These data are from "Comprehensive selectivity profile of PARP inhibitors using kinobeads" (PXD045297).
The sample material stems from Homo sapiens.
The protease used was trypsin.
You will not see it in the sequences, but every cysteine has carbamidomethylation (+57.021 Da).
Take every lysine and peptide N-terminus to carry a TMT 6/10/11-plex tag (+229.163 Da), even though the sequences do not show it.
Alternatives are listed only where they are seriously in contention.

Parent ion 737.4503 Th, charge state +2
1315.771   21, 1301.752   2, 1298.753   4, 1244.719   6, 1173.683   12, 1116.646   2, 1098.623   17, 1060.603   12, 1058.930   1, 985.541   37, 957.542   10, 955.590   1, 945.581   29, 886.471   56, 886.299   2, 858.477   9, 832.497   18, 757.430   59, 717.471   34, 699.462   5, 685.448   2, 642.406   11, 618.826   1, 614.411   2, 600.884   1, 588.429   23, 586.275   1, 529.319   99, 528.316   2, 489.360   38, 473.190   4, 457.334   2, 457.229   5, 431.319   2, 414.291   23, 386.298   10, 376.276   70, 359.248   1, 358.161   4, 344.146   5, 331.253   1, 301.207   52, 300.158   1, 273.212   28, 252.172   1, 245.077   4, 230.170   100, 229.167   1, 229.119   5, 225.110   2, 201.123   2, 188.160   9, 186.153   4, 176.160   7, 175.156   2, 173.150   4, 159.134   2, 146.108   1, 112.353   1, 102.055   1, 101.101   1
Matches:
* ALDLDEVIK: firm, 99%
Modifications: only the fixed ones | Elemental formula: C61[13C]8H118N12[15N]2O20 | Monoisotopic mass: 1472.8856 Da | Precursor error: +0.3 ppm | Matched intensity: 90% | Backbone bonds with an ion: 8 of 8 | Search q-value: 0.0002 | Source protein: Aldehyde dehydrogenase X, mitochondrial (ALDH1B1, P30837) | Protein positions: 136-144 | Taxon: Homo sapiens | Observed mass: 1472.886 Da | Cleavage: one end was not made by the enzyme | Stretches of unproven order: none
Ion assignments: immonium E (102.055), LD-CO internal (201.123), LD internal (229.119), tag ion (230.170), DE internal (245.077), a_1 (273.212), b_1 (301.207), DLD internal (344.146), LDE internal (358.161), y_1-NH3 (359.248), y_1 (376.276), a_2 (386.298), b_2 (414.291), LDLD internal (457.229), DLDE internal (473.190), y_2 (489.360), b_3 (529.319), y_3 (588.429), a_4 (614.411), b_4 (642.406), y_4-H2O (699.462), y_4 (717.471), b_5 (757.430), y_5 (832.497), a_6 (858.477), b_6 (886.471), y_6 (945.581), a_7 (957.542), b_7 (985.541), y_7 (1060.603), b_8 (1098.623), y_8 (1173.683)